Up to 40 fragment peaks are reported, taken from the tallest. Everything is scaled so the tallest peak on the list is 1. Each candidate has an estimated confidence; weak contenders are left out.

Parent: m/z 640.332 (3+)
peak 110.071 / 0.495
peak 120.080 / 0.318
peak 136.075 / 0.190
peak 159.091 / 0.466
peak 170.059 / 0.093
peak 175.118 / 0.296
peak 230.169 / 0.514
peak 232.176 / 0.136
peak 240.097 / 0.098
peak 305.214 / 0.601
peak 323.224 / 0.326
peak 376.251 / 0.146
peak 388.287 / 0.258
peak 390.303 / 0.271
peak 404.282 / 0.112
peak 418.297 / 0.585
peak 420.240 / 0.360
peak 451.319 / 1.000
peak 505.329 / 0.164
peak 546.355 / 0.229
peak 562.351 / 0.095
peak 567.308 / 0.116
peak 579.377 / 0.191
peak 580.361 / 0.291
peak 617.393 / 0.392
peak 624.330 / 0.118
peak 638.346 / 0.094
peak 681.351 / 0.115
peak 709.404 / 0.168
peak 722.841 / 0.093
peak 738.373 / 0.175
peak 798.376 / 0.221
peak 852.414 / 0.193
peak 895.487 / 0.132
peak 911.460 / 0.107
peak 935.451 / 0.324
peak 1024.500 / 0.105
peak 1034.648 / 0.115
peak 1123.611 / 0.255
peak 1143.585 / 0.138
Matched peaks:
m/z 451.319: y1 +K(+304.21)
m/z 580.361: y2 +E
m/z 709.404: y3 +E
m/z 895.487: y4 +W
m/z 420.240: b1 +(+304.21)-N(+0.98)
m/z 567.308: b2 +F
m/z 624.330: b3 +G
m/z 681.351: b4 +G
m/z 738.373: b5 +G
m/z 852.414: b6 +N
m/z 1024.500: b8 +TA
m/z 562.351: y2-H2O
m/z 935.451: b7-H2O
m/z 120.080: immonium F
m/z 159.091: immonium W
m/z 305.214: cleaved tag
Proposed sequence: (+304.21)-N(+0.98)FGGGNTAWEEK(+304.21) (prob. 0.99)
Modified residues: a TMTpro tag on the N-terminus, deamidation on N1 and a TMTpro tag on K12; Monoisotopic mass: 1917.9718 Da; Protein match: Protein disulfide isomerase Creld2 (Creld2, Q9CYA0); Precursor neutral mass: 1917.974 Da; Order not fixed by the main ion series: T7-A8

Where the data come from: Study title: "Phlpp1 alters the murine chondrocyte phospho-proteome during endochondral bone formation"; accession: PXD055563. The sample comes from Mus musculus. Conditions of this sample: material: chondrocytes; extract: total protein (unenriched); fraction: 11. Enzymatic digestion was performed using trypsin. Instrument used: Orbitrap Fusion Lumos.